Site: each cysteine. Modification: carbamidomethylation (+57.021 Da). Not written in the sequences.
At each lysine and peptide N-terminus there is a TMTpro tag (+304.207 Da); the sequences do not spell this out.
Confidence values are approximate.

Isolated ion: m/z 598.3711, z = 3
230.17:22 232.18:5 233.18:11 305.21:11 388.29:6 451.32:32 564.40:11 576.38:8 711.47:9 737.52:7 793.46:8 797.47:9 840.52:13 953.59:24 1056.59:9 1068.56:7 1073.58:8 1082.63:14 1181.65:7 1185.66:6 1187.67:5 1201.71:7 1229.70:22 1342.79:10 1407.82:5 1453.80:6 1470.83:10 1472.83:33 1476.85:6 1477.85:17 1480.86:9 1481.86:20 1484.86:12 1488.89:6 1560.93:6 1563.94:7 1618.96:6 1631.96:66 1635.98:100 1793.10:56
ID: KTDEFIK
How sure: 99%
Modifications: only the fixed ones
Error: -0.1 ppm
Matched intensity: 35%
Bond coverage: 5 of 6
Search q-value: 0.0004
Precursor neutral mass: 1792.091 Da
Residues whose order the peaks leave open: T2-D3
Matched peaks: p at 1793.10 | y1 at 451.32 | b3 at 953.59 | b5 at 1229.70 | b4 at 1082.63 | y4 at 840.52 | intact tag at 305.21 | y2 at 564.40 | b6 at 1342.79 | y3 at 711.47 | y6 at 1056.59 | a5 at 1201.71 | b1 at 737.52

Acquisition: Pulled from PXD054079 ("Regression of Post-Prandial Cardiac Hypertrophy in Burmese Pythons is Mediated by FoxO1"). The sample was taken from Python bivittatus. Sample conditions: material: heart ventricle tissue; mixed: pooled feeding timepoints (TMT multiplex). Proteolysis was carried out with trypsin. Tandem mass spectra were obtained on Q Exactive HF-X. Note that fragments of known charge are reported as if singly charged.